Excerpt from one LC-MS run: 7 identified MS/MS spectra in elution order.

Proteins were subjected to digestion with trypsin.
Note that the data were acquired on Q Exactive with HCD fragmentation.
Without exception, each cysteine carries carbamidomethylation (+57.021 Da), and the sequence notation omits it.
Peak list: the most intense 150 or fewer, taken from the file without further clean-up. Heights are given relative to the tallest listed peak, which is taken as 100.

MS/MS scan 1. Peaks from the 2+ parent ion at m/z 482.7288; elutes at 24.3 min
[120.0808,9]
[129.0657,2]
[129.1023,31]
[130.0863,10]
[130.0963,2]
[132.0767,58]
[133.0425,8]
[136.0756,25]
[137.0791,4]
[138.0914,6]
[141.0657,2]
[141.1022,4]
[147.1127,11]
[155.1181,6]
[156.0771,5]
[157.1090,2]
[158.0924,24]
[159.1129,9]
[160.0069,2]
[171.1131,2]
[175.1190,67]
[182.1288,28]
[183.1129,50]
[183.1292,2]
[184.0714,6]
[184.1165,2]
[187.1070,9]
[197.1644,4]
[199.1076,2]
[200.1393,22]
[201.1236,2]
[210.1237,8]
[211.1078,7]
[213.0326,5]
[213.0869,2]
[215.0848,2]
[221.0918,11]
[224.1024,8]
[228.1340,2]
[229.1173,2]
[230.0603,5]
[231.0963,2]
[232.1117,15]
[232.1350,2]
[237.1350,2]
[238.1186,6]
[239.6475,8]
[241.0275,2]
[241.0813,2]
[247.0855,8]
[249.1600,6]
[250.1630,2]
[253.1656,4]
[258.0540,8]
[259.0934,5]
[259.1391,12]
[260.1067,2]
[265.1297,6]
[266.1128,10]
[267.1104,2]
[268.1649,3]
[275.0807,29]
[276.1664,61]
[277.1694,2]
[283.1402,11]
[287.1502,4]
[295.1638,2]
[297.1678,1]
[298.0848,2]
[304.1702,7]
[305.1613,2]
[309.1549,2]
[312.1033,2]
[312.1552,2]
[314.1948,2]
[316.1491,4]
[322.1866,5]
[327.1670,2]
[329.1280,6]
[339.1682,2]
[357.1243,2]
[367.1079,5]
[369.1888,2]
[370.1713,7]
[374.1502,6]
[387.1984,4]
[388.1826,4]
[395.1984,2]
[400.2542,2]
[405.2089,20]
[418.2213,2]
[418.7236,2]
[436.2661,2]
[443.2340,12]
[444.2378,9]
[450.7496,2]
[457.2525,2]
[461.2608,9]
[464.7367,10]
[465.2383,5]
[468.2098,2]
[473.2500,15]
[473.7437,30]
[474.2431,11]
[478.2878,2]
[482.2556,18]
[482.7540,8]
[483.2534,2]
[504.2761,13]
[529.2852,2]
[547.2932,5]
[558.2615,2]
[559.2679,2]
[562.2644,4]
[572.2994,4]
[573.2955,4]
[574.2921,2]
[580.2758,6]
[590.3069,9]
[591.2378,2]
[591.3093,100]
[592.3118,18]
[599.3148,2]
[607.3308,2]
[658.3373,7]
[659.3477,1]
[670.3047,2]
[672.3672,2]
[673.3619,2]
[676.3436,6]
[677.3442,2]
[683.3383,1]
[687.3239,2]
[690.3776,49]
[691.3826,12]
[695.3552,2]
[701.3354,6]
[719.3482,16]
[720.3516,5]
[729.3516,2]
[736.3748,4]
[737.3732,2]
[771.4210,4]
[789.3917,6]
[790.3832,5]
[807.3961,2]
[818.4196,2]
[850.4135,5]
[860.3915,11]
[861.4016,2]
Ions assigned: 133.04 immonium C(cam); 157.11 y1-H2O; 158.09 y1-NH3; 175.12 y1; 247.09 a2; 258.05 b2-NH3; 259.14 y2-NH3; 275.08 b2; 276.17 y2; 277.17 y2 isotope; 287.15 y5-H2O²⁺; 316.15 SVE internal; 357.12 b3-NH3; 374.15 b3; 387.20 y3-H2O; 388.18 y3-NH3; 405.21 y3; 504.28 y4; 573.30 y5-H2O; 591.31 y5; 592.31 y5 isotope; 672.37 y6-H2O; 690.38 y6; 691.38 y6 isotope; 850.41 y7
Interpretation: NCVSVETR (0.99)
PTMs: only the fixed ones

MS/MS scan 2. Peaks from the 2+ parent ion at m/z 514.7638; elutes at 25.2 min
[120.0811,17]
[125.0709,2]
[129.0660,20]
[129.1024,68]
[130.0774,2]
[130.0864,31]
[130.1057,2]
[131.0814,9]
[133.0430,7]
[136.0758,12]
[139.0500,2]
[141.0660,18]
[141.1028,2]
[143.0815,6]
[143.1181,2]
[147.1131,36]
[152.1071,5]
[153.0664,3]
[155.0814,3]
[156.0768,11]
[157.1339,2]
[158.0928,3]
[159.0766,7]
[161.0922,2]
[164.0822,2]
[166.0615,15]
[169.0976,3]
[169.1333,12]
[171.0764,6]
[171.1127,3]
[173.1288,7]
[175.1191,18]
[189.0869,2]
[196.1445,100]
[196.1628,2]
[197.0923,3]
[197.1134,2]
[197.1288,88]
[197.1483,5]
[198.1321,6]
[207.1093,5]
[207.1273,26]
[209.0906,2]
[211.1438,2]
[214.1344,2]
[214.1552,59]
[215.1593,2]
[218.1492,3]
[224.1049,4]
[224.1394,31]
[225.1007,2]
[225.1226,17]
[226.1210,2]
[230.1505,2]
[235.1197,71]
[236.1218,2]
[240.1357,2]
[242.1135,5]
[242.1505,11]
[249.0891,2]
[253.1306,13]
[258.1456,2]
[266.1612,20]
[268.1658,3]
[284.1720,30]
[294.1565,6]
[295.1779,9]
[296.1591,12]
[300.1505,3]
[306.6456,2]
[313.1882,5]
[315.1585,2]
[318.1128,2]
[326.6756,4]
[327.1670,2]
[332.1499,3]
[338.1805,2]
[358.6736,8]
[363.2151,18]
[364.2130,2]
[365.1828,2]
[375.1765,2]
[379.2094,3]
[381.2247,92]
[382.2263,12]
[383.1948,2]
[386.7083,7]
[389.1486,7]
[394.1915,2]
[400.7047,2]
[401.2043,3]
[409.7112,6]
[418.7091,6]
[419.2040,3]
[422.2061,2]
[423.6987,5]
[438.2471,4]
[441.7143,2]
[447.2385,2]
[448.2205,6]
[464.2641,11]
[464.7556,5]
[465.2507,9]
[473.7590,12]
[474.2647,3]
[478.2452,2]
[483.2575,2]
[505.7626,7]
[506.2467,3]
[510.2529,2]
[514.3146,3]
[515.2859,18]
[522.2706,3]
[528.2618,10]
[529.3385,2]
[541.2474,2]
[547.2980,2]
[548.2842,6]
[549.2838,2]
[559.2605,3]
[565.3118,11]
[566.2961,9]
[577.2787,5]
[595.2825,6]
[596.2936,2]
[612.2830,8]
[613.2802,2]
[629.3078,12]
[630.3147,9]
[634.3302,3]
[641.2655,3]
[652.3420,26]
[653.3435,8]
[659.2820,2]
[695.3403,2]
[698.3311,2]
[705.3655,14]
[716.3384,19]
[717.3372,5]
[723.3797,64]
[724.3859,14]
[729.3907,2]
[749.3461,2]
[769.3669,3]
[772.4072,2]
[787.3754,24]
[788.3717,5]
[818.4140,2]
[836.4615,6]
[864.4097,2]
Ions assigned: 129.10 y1-H2O; 130.09 y1-NH3; 130.11 y1-H2O isotope; 147.11 y1; 214.16 a2; 215.16 a2 isotope; 224.14 b2-H2O; 225.12 b2-NH3; 242.15 b2; 266.16 y2-H2O; 284.17 y2; 295.18 b3-H2O; 296.16 b3-NH3; 306.65 y5-NH3²⁺; 313.19 b3; 315.16 y5²⁺; 326.68 y6-CH4SO²⁺; 358.67 y6²⁺; 363.22 y3-H2O; 381.22 y3; 382.23 y3 isotope; 383.19 b4-NH3; 394.19 y7²⁺; 441.71 b8²⁺; 464.26 y4-CH4SO; 483.26 b5-H2O; 505.76 p-H2O²⁺; 506.25 p-NH3²⁺; 510.25 y4-H2O; 528.26 y4; 565.31 y5-CH4SO; 612.28 y5-NH3; 629.31 y5; 630.31 y5 isotope; 652.34 y6-CH4SO; 653.34 y6-CH4SO isotope; 698.33 y6-H2O; 716.34 y6; 717.34 y6 isotope; 723.38 y7-CH4SO; 724.39 y7-CH4SO isotope; 769.37 y7-H2O; 787.38 y7; 788.37 y7 isotope; 818.41 b8-CH4SO; 836.46 y8-CH4SO; 864.41 b8-H2O
Interpretation: QLASTM(ox)PHK (0.99)
PTMs: oxidation on M6

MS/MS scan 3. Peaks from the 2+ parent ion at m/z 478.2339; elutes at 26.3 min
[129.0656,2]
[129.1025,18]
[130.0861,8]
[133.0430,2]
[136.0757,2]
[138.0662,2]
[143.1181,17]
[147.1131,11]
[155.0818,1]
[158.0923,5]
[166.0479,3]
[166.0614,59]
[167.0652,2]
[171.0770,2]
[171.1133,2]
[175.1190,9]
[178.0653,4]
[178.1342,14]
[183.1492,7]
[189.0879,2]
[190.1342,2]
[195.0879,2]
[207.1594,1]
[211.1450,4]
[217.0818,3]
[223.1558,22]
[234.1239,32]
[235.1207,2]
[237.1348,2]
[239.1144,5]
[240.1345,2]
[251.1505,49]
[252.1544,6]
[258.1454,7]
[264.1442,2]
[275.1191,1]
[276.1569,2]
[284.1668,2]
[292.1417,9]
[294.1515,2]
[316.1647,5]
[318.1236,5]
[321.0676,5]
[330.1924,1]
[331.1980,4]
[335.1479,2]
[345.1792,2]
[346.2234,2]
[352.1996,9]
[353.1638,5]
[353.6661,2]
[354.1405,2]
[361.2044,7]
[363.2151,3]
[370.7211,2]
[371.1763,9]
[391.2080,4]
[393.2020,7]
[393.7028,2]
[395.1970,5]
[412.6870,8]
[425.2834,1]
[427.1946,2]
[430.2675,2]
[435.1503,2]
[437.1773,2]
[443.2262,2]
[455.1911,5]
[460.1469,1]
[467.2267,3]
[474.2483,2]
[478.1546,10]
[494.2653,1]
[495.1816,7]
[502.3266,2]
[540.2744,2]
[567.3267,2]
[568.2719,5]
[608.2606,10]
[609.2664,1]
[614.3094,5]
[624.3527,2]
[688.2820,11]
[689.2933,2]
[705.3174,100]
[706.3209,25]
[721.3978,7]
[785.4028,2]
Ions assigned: 133.04 immonium C(cam); 158.09 y1-NH3; 175.12 y1; 223.16 a2; 251.15 b2; 252.15 b2 isotope; 318.12 y2-NH3; 330.19 b3-H2O; 335.15 y2; 353.16 y5²⁺; 353.67 y5²⁺ isotope; 371.18 PLC internal; 495.18 y3; 608.26 y4; 609.27 y4 isotope; 688.28 y5-NH3; 705.32 y5; 706.32 y5 isotope
Interpretation: IHPLCCR (0.99)
PTMs: only the fixed ones

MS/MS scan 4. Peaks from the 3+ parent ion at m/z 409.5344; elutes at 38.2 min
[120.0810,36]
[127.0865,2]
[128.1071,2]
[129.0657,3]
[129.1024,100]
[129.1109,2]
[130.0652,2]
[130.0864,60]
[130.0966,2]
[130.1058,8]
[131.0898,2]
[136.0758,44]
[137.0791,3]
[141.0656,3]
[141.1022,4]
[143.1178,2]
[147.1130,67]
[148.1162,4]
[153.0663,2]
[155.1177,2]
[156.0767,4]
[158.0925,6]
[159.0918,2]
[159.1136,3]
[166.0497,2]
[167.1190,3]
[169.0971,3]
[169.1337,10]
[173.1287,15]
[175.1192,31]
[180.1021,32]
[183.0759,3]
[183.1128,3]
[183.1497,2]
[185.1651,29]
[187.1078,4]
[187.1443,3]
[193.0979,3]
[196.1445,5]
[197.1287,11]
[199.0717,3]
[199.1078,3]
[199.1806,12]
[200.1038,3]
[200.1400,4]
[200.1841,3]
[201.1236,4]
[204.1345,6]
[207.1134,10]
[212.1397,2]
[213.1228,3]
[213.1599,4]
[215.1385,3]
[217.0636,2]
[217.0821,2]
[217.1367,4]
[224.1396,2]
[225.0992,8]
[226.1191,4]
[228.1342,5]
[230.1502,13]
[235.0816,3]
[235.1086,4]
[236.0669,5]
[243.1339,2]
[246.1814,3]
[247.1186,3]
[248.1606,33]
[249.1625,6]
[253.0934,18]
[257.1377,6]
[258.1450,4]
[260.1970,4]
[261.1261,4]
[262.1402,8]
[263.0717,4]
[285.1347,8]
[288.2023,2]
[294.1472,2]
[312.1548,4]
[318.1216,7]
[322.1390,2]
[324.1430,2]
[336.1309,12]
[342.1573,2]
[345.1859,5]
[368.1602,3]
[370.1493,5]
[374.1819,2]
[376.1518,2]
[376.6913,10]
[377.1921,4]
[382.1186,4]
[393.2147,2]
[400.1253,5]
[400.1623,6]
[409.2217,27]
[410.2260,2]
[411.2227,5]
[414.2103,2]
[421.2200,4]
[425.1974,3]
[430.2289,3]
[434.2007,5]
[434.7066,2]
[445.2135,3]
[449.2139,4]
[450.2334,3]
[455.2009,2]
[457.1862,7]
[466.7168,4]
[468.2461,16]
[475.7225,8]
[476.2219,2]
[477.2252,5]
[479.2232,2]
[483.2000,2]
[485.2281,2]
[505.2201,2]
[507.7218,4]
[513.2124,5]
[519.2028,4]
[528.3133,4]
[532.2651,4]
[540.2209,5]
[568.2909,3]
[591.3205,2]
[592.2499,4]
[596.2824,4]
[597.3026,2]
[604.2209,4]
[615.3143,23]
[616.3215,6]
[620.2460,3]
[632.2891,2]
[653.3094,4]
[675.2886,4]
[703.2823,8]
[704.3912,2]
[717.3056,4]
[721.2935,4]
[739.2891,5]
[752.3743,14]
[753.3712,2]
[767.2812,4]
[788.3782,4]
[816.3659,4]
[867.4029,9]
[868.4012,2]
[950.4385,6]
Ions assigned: 120.08 immonium F; 129.10 y1-H2O; 130.09 y1-NH3; 131.09 y1-NH3 isotope; 136.08 immonium Y; 137.08 immonium Y isotope; 147.11 y1; 148.12 y1 isotope; 185.17 a2; 213.16 b2; 225.10 DH-CO internal; 230.15 y2-H2O; 248.16 y2; 249.16 y2 isotope; 253.09 DH internal; 257.14 HF-CO internal; 261.13 LM(ox) internal; 263.07 M(ox)D internal; 285.13 HF internal; 322.14 GYT internal; 342.16 HFG internal; 368.16 FGY internal; 376.15 LM(ox)D internal; 376.69 y6²⁺; 377.19 y6²⁺ isotope; 393.21 y3-H2O; 400.16 DHF internal; 411.22 y3; 425.20 y7-H2O²⁺; 434.20 y7²⁺; 434.71 y7²⁺ isotope; 450.23 y4-H2O; 457.19 DHFG internal; 468.25 y4; 475.72 y8-CH4SO²⁺; 476.22 y8-CH4SO²⁺ isotope; 505.22 HFGY internal; 507.72 y8²⁺; 513.21 LM(ox)DH internal; 597.30 y5-H2O; 615.31 y5; 616.32 y5 isotope; 752.37 y6; 753.37 y6 isotope; 788.38 a7; 816.37 b7; 867.40 y7; 868.40 y7 isotope; 950.44 y8-CH4SO
Interpretation: VLM(ox)DHFGYTK (0.99)
PTMs: oxidation on M3

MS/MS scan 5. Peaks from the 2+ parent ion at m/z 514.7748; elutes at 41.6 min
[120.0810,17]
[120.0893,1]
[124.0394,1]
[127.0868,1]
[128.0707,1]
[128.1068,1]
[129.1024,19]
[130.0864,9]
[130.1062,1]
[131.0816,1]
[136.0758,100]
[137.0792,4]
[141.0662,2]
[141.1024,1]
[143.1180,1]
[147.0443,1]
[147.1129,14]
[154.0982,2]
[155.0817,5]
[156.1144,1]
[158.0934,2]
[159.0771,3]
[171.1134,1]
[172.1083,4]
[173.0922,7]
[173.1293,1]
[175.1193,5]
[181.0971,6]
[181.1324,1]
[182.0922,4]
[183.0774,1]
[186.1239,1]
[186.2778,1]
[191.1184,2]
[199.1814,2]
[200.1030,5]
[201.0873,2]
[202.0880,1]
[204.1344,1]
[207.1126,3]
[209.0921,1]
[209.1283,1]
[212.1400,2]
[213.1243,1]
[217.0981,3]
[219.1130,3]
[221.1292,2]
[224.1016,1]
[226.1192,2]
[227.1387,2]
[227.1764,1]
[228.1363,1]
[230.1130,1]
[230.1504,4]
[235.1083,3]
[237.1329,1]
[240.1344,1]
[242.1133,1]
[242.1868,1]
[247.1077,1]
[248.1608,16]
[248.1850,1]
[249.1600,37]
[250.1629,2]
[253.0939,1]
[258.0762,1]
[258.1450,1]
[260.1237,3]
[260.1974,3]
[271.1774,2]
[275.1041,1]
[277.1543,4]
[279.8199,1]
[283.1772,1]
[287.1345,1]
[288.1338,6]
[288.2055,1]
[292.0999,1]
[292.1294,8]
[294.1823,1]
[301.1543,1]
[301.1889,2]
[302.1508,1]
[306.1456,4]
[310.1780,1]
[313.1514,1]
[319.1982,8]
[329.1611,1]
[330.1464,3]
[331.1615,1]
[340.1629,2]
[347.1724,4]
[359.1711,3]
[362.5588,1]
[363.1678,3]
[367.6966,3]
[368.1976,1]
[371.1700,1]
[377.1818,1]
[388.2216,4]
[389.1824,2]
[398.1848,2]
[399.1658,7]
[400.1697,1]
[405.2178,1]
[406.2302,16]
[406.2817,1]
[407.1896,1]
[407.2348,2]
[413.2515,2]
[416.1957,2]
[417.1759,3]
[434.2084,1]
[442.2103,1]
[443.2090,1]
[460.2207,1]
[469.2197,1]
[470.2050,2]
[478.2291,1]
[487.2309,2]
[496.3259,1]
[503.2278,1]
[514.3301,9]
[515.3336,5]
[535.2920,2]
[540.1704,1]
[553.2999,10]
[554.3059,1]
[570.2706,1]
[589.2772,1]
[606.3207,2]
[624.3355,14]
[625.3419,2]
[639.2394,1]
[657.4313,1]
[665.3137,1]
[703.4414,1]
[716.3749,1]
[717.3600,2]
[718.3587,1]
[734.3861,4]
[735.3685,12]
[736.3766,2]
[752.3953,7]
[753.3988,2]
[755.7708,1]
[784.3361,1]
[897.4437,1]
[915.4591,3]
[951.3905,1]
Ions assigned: 120.08 immonium F; 129.10 y1-H2O; 130.09 y1-NH3; 130.11 y1-H2O isotope; 131.08 SA-CO internal; 136.08 immonium Y; 137.08 immonium Y isotope; 141.07 SA-H2O internal; 147.11 y1; 155.08 AT-H2O internal; 159.08 SA internal; 172.11 QA-CO internal; 173.09 AT internal; 191.12 AF-CO internal; 200.10 QA internal; 207.11 FS-CO internal; 217.10 FS-H2O internal; 219.11 AF internal; 230.15 y2-H2O; 235.11 FS internal; 242.11 SAT-H2O internal; 248.16 y2; 249.16 a2; 250.16 a2 isotope; 260.12 SAT internal; 277.15 b2; 288.13 AFS-H2O internal; 292.13 YQ internal; 301.19 y3-H2O; 306.15 AFS internal; 319.20 y3; 347.17 QAF internal; 363.17 YQA internal; 367.70 y7-H2O²⁺; 368.20 y7-H2O²⁺ isotope; 377.18 AFSA internal; 388.22 y4-H2O; 405.22 b3; 406.23 y4; 407.23 y4 isotope; 535.29 y5-H2O; 553.30 y5; 554.31 y5 isotope; 606.32 y6-H2O; 624.34 y6; 625.34 y6 isotope; 734.39 y7-H2O; 735.37 y7-NH3; 736.38 y7-NH3 isotope; 752.40 y7; 753.40 y7 isotope; 897.44 y8-H2O; 915.46 y8
Interpretation: LYQAFSATK (0.99)
PTMs: none

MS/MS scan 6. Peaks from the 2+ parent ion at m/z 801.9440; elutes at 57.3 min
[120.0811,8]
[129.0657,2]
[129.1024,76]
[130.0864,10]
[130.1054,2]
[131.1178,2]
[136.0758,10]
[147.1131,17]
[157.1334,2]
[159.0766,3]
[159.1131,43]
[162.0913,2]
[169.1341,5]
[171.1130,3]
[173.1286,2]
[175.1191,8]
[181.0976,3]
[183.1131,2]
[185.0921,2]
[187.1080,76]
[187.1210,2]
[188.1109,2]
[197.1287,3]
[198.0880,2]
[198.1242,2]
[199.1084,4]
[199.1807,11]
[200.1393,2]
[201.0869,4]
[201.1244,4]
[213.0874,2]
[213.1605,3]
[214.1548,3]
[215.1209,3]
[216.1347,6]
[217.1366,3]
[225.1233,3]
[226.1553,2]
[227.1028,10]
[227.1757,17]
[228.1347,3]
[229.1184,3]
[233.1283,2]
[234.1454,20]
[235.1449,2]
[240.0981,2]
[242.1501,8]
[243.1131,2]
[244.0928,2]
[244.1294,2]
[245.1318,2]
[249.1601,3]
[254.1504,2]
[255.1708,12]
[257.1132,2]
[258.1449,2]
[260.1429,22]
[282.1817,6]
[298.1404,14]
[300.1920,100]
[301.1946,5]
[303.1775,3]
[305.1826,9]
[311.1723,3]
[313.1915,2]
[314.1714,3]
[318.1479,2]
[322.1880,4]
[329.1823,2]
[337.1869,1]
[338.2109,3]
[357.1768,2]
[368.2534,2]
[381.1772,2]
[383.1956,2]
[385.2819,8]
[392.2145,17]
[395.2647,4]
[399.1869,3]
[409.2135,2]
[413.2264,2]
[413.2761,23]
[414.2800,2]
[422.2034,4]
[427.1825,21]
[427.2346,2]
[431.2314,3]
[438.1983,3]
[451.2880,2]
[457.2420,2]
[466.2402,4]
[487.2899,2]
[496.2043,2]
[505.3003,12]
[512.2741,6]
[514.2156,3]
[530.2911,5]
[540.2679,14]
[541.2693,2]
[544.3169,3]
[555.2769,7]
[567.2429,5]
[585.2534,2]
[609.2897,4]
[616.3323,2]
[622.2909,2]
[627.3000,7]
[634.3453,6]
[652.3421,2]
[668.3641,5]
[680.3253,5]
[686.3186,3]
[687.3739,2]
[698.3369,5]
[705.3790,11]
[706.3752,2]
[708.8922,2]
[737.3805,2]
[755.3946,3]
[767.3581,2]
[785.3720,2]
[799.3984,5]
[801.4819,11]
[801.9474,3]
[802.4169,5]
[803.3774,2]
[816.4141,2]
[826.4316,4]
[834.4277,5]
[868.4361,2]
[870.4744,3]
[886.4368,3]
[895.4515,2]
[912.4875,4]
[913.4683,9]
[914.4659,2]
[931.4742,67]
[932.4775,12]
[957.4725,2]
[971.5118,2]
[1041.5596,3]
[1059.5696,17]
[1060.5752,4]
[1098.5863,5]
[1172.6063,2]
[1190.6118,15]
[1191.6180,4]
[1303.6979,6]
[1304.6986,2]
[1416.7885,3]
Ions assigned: 129.10 y1-H2O; 130.09 y1-NH3; 130.11 y1-H2O isotope; 147.11 y1; 159.08 SA internal; 159.11 a2; 173.13 LS-CO internal; 183.11 LS-H2O internal; 187.11 b2; 188.11 b2 isotope; 199.11 PE-CO internal; 199.18 LL-CO internal; 201.09 EA internal; 201.12 LS internal; 213.16 VL internal; 216.13 y2-H2O; 217.14 LM-CO internal; 226.16 KP internal; 227.10 PE internal; 227.18 LL internal; 234.15 y2; 245.13 LM internal; 260.14 MK internal; 282.18 b3-H2O; 298.14 PEA internal; 300.19 b3; 301.19 b3 isotope; 305.18 y3; 314.17 AEL internal; 385.28 a4; 392.21 y4; 395.26 b4-H2O; 413.28 b4; 414.28 b4 isotope; 427.18 PEAE internal; 466.24 y9²⁺; 487.29 y5-H2O; 505.30 y5; 530.29 y10²⁺; 540.27 PEAEL internal; 541.27 PEAEL internal isotope; 544.32 b5; 616.33 y6-H2O; 627.30 PEAELS internal; 634.35 y6; 687.37 y7-H2O; 705.38 y7; 708.89 y13²⁺; 801.95 p²⁺; 816.41 y8-H2O; 834.43 y8; 913.47 y9-H2O; 914.47 y9-H2O isotope; 931.47 y9; 932.48 y9 isotope; 1041.56 y10-H2O; 1059.57 y10; 1060.58 y10 isotope; 1098.59 b10; 1172.61 y11-H2O; 1190.61 y11; 1191.62 y11 isotope; 1303.70 y12; 1304.70 y12 isotope; 1416.79 y13
Interpretation: SVLLMKPEAELSASK (0.99)
PTMs: none

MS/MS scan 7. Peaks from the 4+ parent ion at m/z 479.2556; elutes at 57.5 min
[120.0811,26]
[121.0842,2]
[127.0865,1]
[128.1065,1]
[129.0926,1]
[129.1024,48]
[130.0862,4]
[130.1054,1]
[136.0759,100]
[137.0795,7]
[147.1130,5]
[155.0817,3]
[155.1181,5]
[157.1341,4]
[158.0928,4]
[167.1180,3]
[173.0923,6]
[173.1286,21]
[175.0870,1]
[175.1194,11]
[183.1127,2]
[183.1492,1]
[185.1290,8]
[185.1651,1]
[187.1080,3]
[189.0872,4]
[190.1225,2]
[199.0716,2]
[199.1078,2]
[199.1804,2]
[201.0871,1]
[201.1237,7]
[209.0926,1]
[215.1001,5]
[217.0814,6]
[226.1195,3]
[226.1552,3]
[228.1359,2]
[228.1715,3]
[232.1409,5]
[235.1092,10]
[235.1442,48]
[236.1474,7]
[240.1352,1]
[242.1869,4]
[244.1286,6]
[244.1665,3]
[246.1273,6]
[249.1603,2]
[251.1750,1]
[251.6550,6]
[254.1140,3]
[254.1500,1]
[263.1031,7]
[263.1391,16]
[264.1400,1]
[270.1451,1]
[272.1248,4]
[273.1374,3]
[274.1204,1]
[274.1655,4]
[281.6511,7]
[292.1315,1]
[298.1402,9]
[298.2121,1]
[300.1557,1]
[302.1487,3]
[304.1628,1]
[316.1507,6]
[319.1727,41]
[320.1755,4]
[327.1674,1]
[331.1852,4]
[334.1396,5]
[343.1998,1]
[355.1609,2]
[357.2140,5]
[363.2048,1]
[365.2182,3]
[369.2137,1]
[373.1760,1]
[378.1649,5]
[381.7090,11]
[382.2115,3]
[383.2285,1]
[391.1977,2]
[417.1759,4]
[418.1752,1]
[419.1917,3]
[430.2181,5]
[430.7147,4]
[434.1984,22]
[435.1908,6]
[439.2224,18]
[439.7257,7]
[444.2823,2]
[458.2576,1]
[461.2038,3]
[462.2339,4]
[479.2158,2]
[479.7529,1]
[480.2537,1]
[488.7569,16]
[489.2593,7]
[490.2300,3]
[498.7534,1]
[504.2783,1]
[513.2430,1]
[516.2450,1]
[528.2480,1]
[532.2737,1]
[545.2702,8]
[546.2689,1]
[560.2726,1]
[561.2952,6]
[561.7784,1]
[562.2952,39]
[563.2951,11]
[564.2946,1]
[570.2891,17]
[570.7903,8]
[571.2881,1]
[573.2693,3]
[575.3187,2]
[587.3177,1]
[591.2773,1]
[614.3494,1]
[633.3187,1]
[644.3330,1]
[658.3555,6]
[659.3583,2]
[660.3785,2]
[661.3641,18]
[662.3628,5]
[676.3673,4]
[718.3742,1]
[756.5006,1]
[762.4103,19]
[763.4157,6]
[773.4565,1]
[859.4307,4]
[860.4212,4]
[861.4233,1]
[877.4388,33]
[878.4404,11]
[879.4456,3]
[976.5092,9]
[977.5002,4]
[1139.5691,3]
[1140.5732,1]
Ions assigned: 120.08 immonium F; 121.08 immonium F isotope; 136.08 immonium Y; 137.08 immonium Y isotope; 155.08 AT-H2O internal; 158.09 y1-NH3; 173.09 AT internal; 173.13 TV-CO internal; 175.12 y1; 183.11 TV-H2O internal; 189.09 DT-CO internal; 199.07 DT-H2O internal; 201.12 TV internal; 209.09 y4-NH3²⁺; 217.08 DT internal; 228.17 VK internal; 232.14 y2; 235.11 DF-CO internal; 235.14 VY-CO internal; 236.15 VY-CO internal isotope; 242.19 b2; 244.13 b4-NH3²⁺; 263.10 DF internal; 263.14 VY internal; 264.14 VY internal isotope; 273.14 y5-NH3²⁺; 281.65 y5²⁺; 298.14 VDT-H2O internal; 302.15 y3-NH3; 316.15 VDT internal; 319.17 y3; 320.18 y3 isotope; 331.19 y6²⁺; 334.14 DFA internal; 343.20 VKD internal; 357.21 b3; 378.16 YVD internal; 381.71 y7²⁺; 382.21 y7²⁺ isotope; 391.20 KDF internal; 417.18 y4-NH3; 418.18 y4-NH3 isotope; 430.22 y8-H2O²⁺; 434.20 y4; 435.19 DFAT internal; 439.22 y8²⁺; 439.73 y8²⁺ isotope; 462.23 KDFA internal; 479.22 YVDT internal; 488.76 y9²⁺; 489.26 y9²⁺ isotope; 504.28 b4; 545.27 y5-NH3; 546.27 y5-NH3 isotope; 561.78 y10-NH3²⁺; 562.30 y5; 563.30 y5 isotope; 564.29 y5 2nd isotope; 570.29 y10²⁺; 570.79 y10²⁺ isotope; 571.29 y10²⁺ 2nd isotope; 575.32 b5; 644.33 y6-NH3; 658.36 b6-H2O; 659.36 b6-H2O isotope; 661.36 y6; 662.36 y6 isotope; 676.37 b6; 762.41 y7; 763.42 y7 isotope; 859.43 y8-H2O; 877.44 y8; 878.44 y8 isotope; 879.45 y8 2nd isotope; 976.51 y9; 1139.57 y10; 1140.57 y10 isotope
Interpretation: IKDFATVYVDTVKDSGR (0.99)
PTMs: none